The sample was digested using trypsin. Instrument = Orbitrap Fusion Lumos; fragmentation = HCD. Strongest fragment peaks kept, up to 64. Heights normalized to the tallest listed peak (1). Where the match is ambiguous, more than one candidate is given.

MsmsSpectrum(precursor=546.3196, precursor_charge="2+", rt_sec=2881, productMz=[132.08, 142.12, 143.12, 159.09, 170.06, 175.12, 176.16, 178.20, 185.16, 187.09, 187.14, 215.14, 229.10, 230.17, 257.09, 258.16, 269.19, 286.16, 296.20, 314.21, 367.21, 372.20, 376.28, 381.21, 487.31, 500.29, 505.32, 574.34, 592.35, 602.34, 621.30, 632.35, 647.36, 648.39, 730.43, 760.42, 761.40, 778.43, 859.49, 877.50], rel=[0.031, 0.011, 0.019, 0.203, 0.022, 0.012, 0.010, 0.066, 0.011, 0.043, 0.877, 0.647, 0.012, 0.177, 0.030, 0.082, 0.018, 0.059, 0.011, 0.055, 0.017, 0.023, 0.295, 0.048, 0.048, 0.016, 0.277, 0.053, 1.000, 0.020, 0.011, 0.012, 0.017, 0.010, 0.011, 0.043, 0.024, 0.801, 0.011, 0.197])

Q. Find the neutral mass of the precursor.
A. By the relation M = (m/z − 1.00728) × 2, M is 1090.625 Da.

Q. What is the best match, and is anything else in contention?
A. TLVWSEK[TMT6plex], probability 0.99

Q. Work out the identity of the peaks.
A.
mz,ion
376.28,y1
505.32,y2
592.35,y3
778.43,y4
877.50,y5
215.14,b2
314.21,b3
500.29,b4
487.31,y2-H2O
574.34,y3-H2O
760.42,y4-H2O
761.40,y4-NH3
381.21,y4-NH3²⁺
859.49,y5-H2O
296.20,b3-H2O
187.14,a2
258.16,VW-CO internal
286.16,VW internal
159.09,immonium W
230.17,whole tag

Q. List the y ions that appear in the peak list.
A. y1, y2, y3, y4 and y5.